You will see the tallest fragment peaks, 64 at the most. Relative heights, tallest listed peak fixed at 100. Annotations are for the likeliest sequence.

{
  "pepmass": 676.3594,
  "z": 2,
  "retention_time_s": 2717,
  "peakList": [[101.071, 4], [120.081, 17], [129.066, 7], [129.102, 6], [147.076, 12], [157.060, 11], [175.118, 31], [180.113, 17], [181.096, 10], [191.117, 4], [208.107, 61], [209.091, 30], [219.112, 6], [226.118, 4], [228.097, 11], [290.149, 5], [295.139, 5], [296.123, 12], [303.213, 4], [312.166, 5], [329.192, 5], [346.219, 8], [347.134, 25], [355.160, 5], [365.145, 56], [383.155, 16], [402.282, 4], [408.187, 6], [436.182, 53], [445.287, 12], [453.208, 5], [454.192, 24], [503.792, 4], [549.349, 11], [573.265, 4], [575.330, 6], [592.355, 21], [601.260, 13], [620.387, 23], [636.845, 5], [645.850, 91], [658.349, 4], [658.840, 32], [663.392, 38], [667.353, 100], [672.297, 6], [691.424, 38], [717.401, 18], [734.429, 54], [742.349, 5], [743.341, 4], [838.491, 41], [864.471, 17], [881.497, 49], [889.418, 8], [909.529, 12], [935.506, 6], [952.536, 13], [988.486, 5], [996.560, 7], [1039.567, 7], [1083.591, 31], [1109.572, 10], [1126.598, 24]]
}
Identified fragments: 101.071 [a1] | 120.081 [immonium F] | 175.118 [y1] | 191.117 [int AF-CO] | 208.107 [b2-H2O] | 209.091 [b2-NH3] | 219.112 [int AF] | 226.118 [b2] | 290.149 [int AFA] | 295.139 [b3-H2O] | 296.123 [b3-NH3] | 329.192 [y2-NH3] | 346.219 [y2] | 383.155 [b4-NH3] | 445.287 [y3] | 453.208 [b5-H2O] | 454.192 [b5-NH3] | 575.330 [y4-NH3] | 592.355 [y4] | 601.260 [b6-NH3] | 663.392 [y5] | 667.353 [precursor-H2O++] | 672.297 [b7-NH3] | 717.401 [y6-NH3] | 734.429 [y6] | 742.349 [b8-H2O] | 743.341 [b8-NH3] | 864.471 [y7-NH3] | 881.497 [y7] | 889.418 [b9-H2O] | 935.506 [y8-NH3] | 952.536 [y8] | 988.486 [b10-H2O] | 1039.567 [y9] | 1109.572 [y10-NH3] | 1126.598 [y10]
Peptide candidates:
1. QPSSAFAAFVK(+43.01)R | 0.90
Modified residues: carbamylation on K11; Theoretical neutral mass: 1350.7044 Da; Precursor mass error: -0.1 ppm; Share of listed intensity explained: 55%; Bond coverage: 10 of 11; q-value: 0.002; Source protein: Complement C3 (C3, P01024); Location: 1061-1072; Residues whose order the peaks leave open: Q1-P2

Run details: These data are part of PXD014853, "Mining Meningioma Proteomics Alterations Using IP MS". Organism of origin: Homo sapiens. The sample: material: brain tumor tissue lysate; treatment: immunoprecipitation with anti-ANXA2 antibody; extract: ANXA2 immunoprecipitate, SDS-PAGE separated. enzyme=trypsin. Instrument: Q Exactive (fragmentation by HCD).